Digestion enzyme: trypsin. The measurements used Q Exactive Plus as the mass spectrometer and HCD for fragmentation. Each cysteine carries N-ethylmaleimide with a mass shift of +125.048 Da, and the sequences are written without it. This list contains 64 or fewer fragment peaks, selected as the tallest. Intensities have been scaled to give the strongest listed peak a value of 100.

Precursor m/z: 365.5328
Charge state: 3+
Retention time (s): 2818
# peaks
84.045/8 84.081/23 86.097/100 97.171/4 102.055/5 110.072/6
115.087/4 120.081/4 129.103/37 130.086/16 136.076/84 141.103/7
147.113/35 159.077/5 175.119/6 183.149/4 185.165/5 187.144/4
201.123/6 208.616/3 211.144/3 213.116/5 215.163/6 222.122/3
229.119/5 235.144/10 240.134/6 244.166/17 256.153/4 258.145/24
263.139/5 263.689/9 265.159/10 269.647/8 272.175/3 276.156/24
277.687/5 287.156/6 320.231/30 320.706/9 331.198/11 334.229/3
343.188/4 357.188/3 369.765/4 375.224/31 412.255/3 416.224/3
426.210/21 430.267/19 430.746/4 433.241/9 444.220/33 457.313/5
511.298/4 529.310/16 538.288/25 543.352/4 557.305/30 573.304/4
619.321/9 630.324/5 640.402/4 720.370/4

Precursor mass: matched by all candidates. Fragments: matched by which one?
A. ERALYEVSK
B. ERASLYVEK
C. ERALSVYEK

B

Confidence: confident
Ion assignments:
- imm. L/I, 86.097
- imm. Y, 136.076
- y1-H2O, 129.103
- y1, 147.113
- b4, 444.220
- y3, 375.224
- b5, 557.305
- y4, 538.288
- y2, 276.156
- y2-H2O, 258.145
- imm. K-NH3, 84.081
- b4-H2O, 426.210
- a5, 529.310
- y1-NH3, 130.086
- int. YV-CO, 235.144
- imm. E-H2O, 84.045
- y4^2+, 269.647
- int. SL, 201.123
- int. AS, 159.077
- int. YV, 263.139
- int. VE, 229.119
- a1, 102.055
- b6, 720.370
- a4, 416.224
- b3, 357.188